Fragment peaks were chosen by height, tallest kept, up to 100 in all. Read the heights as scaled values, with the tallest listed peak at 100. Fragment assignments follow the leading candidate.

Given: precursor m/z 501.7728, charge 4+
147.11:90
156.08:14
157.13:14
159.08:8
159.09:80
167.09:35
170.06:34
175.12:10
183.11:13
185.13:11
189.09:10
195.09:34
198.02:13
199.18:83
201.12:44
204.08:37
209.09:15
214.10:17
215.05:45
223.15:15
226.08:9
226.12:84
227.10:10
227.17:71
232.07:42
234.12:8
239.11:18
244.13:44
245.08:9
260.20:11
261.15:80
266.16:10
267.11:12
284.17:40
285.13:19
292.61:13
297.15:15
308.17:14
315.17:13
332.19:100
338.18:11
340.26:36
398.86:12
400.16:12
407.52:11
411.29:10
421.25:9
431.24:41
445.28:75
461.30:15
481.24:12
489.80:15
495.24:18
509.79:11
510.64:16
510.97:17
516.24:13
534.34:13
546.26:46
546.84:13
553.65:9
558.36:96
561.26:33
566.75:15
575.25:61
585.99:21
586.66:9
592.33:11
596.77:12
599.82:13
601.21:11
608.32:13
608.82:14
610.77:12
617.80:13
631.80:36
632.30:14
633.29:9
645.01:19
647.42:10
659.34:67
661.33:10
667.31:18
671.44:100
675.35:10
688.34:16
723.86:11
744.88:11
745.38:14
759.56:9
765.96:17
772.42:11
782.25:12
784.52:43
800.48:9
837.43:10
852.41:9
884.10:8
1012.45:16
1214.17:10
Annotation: y1 +K 147.11; y2 +N 261.15; y3 +A 332.19; y4 +I 445.28; y5 +I 558.36; y6 +L 671.44; y7 +L 784.52; y8^2 +H 461.30; y9^2 +G 489.80; y14^3 510.64; y15^3 +E 553.65; y17^3 +C[Carbamidomethyl]N 645.01; b2 +AC[Carbamidomethyl] 232.07; b11^2 610.77; b11^3 407.52; b12^2 +L 667.31; b13^2 +L 723.86; y2-17 244.13; y3-17 315.17; a2 204.08; internal LGH 308.17; internal LLI 340.26; internal LIIA 411.29; internal LLGH 421.25; y14^3 iso1 510.97
Peptide call: AC[Carbamidomethyl]NEHTSLLGHLLIIANK
P(correct): 0.99
PTMs: carbamidomethylation on C2 | Chemical formula: C87H146N26O26S | Precursor error: -0.1 ppm | Intensity explained: 37% | Observed mass: 2003.062 Da

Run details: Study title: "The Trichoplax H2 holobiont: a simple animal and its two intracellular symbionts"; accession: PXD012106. Origin (species): Trichoplax sp. H2. Protein digestion was performed with trypsin. Data were collected with HCD fragmentation on Q Exactive.